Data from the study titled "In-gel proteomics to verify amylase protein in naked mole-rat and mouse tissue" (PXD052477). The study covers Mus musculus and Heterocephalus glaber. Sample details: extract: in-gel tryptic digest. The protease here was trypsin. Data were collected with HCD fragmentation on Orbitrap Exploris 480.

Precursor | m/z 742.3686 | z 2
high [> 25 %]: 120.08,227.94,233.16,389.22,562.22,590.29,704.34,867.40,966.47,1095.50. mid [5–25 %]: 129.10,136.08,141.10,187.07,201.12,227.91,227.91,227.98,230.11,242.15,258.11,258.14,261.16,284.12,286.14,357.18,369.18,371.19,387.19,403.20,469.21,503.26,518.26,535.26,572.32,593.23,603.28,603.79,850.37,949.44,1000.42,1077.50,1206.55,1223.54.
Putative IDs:
1. FLQEVYNSNNQK | 90%
Modified residues: none; Formula: C65H98N18O22; Calculated monoisotopic mass: 1482.7103 Da; Share of listed intensity explained: 68%; Backbone bonds with an ion: 8 of 11; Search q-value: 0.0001
Marked peaks:
imm. F 120.08
y1-H2O 129.10
imm. Y 136.08
QE-CO internal 230.11
a2 233.16
LQ internal 242.15
QE internal 258.11
y2-NH3 258.14
b2 261.16
QEV internal 357.18
LQE internal 371.19
b3 389.22
y4 503.26
b4 518.26
y5 590.29
y10-H2O^2+ 603.28
y6 704.34
y7-NH3 850.37
y7 867.40
y8-NH3 949.44
y8 966.47
b9-H2O 1077.50
b9 1095.50
y10-NH3 1206.55
y10 1223.54